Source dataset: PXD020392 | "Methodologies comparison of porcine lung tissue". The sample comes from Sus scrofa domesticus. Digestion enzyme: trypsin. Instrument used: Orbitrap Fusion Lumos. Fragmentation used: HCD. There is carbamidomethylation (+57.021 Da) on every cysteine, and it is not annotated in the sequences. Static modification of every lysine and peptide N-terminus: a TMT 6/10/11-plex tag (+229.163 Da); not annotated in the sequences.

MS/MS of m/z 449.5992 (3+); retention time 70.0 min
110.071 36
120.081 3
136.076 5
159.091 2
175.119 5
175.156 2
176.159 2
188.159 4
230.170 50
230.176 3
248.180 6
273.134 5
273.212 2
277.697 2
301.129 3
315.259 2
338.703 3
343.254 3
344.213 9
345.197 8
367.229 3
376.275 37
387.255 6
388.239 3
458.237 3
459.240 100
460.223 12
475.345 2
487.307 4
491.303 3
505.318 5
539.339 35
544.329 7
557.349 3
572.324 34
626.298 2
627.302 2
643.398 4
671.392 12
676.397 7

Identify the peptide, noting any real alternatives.
* NDIVHYK (prob. 0.99)

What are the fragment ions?
459.24 is b2; 230.17 is tag ion; 376.28 is y1; 110.07 is immonium H; 539.34 is y2; 572.32 is b3; 671.39 is b4; 344.21 is b1; 676.40 is y3; 544.33 is a3; 273.13 is int(HY-CO); 136.08 is immonium Y; 643.40 is a4; 338.70 is y3++; 388.24 is y4++; 301.13 is int(HY)